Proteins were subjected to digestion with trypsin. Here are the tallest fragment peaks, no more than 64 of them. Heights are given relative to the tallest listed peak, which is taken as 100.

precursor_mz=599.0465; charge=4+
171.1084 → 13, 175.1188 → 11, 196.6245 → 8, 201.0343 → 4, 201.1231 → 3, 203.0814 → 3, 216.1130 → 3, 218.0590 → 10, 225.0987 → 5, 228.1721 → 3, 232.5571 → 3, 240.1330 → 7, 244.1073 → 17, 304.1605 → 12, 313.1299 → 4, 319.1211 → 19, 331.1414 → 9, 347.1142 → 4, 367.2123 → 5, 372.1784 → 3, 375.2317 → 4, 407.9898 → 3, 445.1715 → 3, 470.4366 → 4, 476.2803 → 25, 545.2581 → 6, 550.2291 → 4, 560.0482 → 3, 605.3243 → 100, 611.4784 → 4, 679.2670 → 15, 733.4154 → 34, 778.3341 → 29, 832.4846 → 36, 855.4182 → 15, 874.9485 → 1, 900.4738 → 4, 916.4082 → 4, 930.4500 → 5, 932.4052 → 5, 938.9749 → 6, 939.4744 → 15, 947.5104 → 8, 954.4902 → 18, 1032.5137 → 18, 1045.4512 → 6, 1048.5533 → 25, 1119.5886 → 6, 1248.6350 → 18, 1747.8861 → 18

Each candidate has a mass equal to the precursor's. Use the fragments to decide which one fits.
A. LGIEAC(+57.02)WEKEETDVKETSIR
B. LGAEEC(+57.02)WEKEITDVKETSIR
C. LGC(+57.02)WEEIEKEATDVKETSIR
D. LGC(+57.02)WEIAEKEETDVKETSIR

Result: C, LGC(+57.02)WEEIEKEATDVKETSIR.

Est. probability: 99%
Labelled peaks: 171.11: b2 | 175.12: y1 | 201.12: int(SI) | 218.06: int(GC(+57.02)) | 313.13: b3-H2O | 319.12: int(C(+57.02)W-CO) | 331.14: b3 | 347.11: int(C(+57.02)W) | 367.21: y6++ | 375.23: y3 | 445.17: int(WEE) | 476.28: y4 | 605.32: y5 | 733.42: y6 | 832.48: y7 | 930.45: y16-NH3++ | 938.97: y16++ | 947.51: y8 | 1048.55: y9 | 1119.59: y10 | 1248.64: y11 | 1747.89: y15